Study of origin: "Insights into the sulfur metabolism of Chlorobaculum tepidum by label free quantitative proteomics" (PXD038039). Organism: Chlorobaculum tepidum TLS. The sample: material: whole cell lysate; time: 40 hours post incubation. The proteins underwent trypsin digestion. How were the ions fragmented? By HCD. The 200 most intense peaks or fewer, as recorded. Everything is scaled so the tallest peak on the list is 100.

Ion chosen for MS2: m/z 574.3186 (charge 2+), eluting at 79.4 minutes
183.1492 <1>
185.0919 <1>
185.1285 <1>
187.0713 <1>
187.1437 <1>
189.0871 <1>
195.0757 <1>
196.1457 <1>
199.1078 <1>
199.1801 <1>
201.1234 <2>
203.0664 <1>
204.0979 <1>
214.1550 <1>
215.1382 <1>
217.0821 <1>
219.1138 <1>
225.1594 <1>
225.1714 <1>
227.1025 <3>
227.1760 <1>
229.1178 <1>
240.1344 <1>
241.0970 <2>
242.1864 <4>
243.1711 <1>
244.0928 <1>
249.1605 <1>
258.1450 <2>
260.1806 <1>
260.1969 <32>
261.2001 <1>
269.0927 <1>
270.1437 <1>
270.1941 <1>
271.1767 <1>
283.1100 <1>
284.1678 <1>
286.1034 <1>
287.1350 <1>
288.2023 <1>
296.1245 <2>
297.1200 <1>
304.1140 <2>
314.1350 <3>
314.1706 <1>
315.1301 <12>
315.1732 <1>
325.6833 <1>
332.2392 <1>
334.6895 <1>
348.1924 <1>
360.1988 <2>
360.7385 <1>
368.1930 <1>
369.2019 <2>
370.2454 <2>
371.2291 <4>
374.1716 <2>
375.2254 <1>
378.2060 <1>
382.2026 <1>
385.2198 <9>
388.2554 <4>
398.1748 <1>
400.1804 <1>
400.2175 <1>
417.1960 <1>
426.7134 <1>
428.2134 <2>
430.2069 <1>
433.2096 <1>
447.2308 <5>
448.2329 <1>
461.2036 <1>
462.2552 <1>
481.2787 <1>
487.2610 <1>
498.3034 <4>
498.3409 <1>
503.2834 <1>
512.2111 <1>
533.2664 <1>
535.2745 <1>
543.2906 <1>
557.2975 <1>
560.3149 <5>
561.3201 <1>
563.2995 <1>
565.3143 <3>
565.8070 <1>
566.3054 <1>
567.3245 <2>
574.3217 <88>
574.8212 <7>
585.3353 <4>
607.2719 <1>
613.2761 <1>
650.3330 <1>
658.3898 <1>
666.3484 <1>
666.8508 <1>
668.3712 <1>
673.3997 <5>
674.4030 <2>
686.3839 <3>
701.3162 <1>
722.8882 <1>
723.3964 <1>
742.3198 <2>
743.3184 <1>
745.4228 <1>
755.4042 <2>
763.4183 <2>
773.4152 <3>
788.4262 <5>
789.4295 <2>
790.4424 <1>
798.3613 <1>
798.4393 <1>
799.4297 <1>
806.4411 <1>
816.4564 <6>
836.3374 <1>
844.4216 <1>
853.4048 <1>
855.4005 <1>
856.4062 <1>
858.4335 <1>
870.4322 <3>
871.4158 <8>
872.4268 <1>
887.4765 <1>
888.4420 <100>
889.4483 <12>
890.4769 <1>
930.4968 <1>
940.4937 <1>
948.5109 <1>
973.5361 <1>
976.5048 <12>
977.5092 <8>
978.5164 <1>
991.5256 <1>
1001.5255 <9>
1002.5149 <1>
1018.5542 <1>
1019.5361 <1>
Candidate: RLDISTSDIK
Reliability: high
PTMs: none; Monoisotopic mass: 1146.6245 Da; Mass error: -1.6 ppm; Matched intensity: 67%; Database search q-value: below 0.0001; Source protein: 2-desacetyl-2-hydroxyethyl bacteriochlorophyllide A dehydrogenase (bchC, Q8KCJ7); Location: 186-195; Taxon: Chlorobaculum tepidum
Ions assigned: b8 at 888.4420, p 2+ at 574.3217, y2 at 260.1969, b8 isotope at 889.4483, b3 at 385.2198, b9 at 1001.5255, b8-NH3 at 871.4158, p 2+ isotope at 574.8212, b4 at 498.3034, y2-H2O at 242.1864, b5 at 585.3353, b8-H2O at 870.4322, p-H2O 2+ at 565.3143, b6 at 686.3839, b7 at 773.4152, y7 at 763.4183, internal-TSD at 304.1140, internal-IS at 201.1234, b7-H2O at 755.4042, b5-H2O at 567.3245, internal-TSD-H2O at 286.1034, p-NH3 2+ at 565.8070, b6-H2O 2+ at 334.6895, b6-H2O at 668.3712, a9 at 973.5361, y2 isotope at 261.2001, a6 at 658.3898, y4 at 462.2552, a7 at 745.4228, y3 at 375.2254, b3-NH3 at 368.1930, b7-H2O 2+ at 378.2060, y9 at 991.5256, internal-ST at 189.0871, b5-H2O 2+ at 284.1678, b2 at 270.1941, b4-NH3 at 481.2787, internal-DIST at 417.1960, y2-NH3 at 243.1711, y5 at 563.2995, y6 at 650.3330, p-NH3 2+ isotope at 566.3054, b8-NH3 isotope at 872.4268, internal-SD at 203.0664, y9-H2O 2+ at 487.2610, internal-LD at 229.1178
Probably mixed in: AVSTDLLSGQR (2+, m/z 573.81): b3 at 258.1450, y3 at 360.1988, y4 at 447.2308, y5 at 560.3149, y6 at 673.3997, y7 at 788.4262, y9 at 976.5048